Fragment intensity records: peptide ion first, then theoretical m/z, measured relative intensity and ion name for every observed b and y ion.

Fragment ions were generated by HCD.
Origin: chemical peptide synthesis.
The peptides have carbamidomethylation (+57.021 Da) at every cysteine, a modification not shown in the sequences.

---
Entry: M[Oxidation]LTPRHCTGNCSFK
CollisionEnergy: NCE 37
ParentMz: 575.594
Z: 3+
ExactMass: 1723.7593
mass: [147.113, 261.127, 294.181, 362.174, 381.213, 541.244, 682.303, 712.308, 732.827, 789.369, 813.356, 973.387, 1110.446]
RelativeIntensity: [90, 60, 46, 11, 28, 20, 100, 36, 54, 15, 24, 14, 13]
label: ["y1", "b2", "y2", "b3", "y3", "y4", "y11²⁺", "y6", "y12²⁺", "y13²⁺", "y7", "y8", "y9"]

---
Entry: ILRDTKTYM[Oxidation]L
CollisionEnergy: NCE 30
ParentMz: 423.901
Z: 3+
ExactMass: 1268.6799
mass: [132.102, 227.175, 249.655, 279.137, 364.227, 383.277, 414.751, 442.201, 496.282, 498.303, 522.263, 569.800, 578.805, 599.351, 727.446, 828.494]
RelativeIntensity: [40, 4, 3, 7, 3, 6, 13, 1, 28, 100, 10, 6, 31, 8, 14, 4]
label: ["y1", "b2", "b4²⁺", "y2", "b6²⁺", "b3", "b7²⁺", "y3", "b8²⁺", "b4", "y8²⁺", "b9²⁺", "y9²⁺", "b5", "b6", "b7"]

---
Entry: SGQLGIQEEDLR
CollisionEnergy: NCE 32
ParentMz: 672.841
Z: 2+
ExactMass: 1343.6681
mass: [145.061, 175.119, 273.119, 288.203, 386.203, 395.190, 403.230, 443.225, 451.733, 532.273, 536.785, 556.309, 600.815, 661.315, 684.367, 789.374, 813.410, 902.458, 942.453, 959.479, 1072.563, 1200.622]
RelativeIntensity: [18, 10, 77, 59, 11, 1, 8, 13, 1, 10, 2, 4, 1, 20, 1, 44, 1, 20, 4, 100, 31, 1]
label: ["b2", "y1", "b3", "y2", "b4", "y6²⁺", "y3", "b5", "y7²⁺", "y4", "y9²⁺", "b6", "y10²⁺", "y5", "b7", "y6", "b8", "y7", "b9", "y8", "y9", "y10"]